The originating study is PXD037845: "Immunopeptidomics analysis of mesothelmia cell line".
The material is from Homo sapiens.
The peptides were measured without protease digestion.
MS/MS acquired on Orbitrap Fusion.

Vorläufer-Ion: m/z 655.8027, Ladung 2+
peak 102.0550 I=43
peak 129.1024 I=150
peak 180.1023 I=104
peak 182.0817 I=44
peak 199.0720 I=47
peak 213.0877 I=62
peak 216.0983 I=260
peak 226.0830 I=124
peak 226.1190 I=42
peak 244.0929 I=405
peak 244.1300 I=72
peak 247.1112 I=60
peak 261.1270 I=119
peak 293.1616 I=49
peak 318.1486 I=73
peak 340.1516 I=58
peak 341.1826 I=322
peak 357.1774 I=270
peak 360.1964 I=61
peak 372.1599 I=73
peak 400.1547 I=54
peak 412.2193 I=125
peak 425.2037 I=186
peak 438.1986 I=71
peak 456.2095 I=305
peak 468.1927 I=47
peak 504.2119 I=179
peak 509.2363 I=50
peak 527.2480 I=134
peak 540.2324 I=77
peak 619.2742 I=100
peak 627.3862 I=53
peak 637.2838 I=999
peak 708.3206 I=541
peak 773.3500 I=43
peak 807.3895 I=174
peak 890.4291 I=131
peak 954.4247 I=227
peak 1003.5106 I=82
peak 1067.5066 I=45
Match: NEIM[+15.9949]VAPDKDY
How sure: 0.99
Mods: oxidation on M4; Formula: C56H87N13O21S; Monoisotopic mass: 1309.5860 Da; Precursor error: +3.7 ppm; Bond coverage: 8 of 10; From protein: Dynein light chain roadblock-type 1 (DYNLRB1, Q9NP97); Location: 76-86; Protein's organism: Homo sapiens; Precursor neutral mass: 1309.591 Da; Order taken from the database: N1-E2, K9-D10
Fragment matches:
- 102.0550: imm E
- 182.0817: y1
- 213.0877: internal PD
- 216.0983: a2
- 226.0830: b2-H2O
- 244.0929: b2
- 244.1300: internal DK
- 247.1112: internal M[+15.9949]V
- 261.1270: internal IM[+15.9949]
- 318.1486: internal M[+15.9949]VA
- 340.1516: b3-NH3
- 341.1826: internal PDK
- 357.1774: b3
- 360.1964: internal IM[+15.9949]V
- 412.2193: internal APDK
- 425.2037: y3
- 456.2095: internal PDKD
- 504.2119: b4
- 540.2324: y4
- 619.2742: y5-H2O
- 637.2838: y5
- 708.3206: y6
- 807.3895: y7
- 890.4291: y8-CH4SO
- 954.4247: y8
- 1003.5106: y9-CH4SO
- 1067.5066: y9